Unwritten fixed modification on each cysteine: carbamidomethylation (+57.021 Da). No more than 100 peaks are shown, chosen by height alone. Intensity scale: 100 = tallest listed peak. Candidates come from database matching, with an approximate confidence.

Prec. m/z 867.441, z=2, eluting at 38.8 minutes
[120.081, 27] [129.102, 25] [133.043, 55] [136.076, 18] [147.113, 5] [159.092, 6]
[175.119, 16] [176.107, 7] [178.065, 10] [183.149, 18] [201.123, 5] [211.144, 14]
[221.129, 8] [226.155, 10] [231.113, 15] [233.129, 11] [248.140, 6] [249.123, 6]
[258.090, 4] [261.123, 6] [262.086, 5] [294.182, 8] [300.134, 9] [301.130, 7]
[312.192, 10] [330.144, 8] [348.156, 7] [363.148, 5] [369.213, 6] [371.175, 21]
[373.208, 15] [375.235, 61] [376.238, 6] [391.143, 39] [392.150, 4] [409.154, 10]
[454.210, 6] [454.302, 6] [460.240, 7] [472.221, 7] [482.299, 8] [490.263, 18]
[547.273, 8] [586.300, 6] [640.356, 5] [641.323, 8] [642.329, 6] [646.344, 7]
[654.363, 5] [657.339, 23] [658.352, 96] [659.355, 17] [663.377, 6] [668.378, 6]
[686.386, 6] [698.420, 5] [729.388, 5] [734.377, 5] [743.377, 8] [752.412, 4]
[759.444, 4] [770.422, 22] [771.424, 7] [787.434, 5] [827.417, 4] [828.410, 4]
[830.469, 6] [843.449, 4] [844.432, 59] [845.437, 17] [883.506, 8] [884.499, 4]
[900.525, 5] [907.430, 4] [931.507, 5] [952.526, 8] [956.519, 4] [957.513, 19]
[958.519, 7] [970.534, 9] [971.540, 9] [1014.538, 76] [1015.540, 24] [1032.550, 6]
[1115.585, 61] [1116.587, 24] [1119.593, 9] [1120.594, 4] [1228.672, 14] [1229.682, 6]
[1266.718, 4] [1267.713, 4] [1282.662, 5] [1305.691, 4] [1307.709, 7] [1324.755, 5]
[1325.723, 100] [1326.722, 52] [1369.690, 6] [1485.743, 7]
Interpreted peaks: 1325.72 y12, 658.35 y6, 1014.54 y9, 1115.59 y10, 375.24 y3, 844.43 y7, 133.04 immonium C(cam), 1326.72 y12 M+1, 391.14 b3-H2O, 120.08 immonium F, 1116.59 y10 M+1, 1015.54 y9 M+1, 371.18 CPL internal, 957.51 y8, 183.15 PL-CO internal, 490.26 y4, 659.36 y6 M+1, 845.44 y7 M+1, 175.12 y1, 231.11 b2-H2O, 1228.67 y11, 211.14 PL internal, 409.15 b3, 312.19 PLT internal, 743.38 y13++, 482.30 PLTGL internal, 221.13 a2, 641.32 y6-NH3, 294.18 PLT-H2O internal, 958.52 y8 M+1, 472.22 TCPL internal, 1485.74 y13, 1307.71 y12-H2O, 249.12 b2, 642.33 y6-NH3 M+1, 1229.68 y11 M+1, 668.38 PLTGLW internal, 369.21 PLTG internal, 376.24 y3 M+1, 159.09 immonium W, 262.09 TC internal, 734.38 y13-H2O++, 654.36 y12-H2O++, 201.12 SL internal, 258.09 CP internal, 392.15 b3-H2O M+1
Assignment: FTCPLTGLWPAN[Deamidated]SLR
Probability correct: 99%
Formula: C79H120N20O22S | Monoisotopic mass: 1732.8607 Da | Share of listed intensity explained: 71%

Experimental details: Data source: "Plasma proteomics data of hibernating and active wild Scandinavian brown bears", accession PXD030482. The sample under study is from Ursus arctos arctos. Sample conditions: material: blood plasma (EDTA); extract: 50K MWCO filter permeate. Protein cleavage by trypsin. Measured on Q Exactive HF (HCD).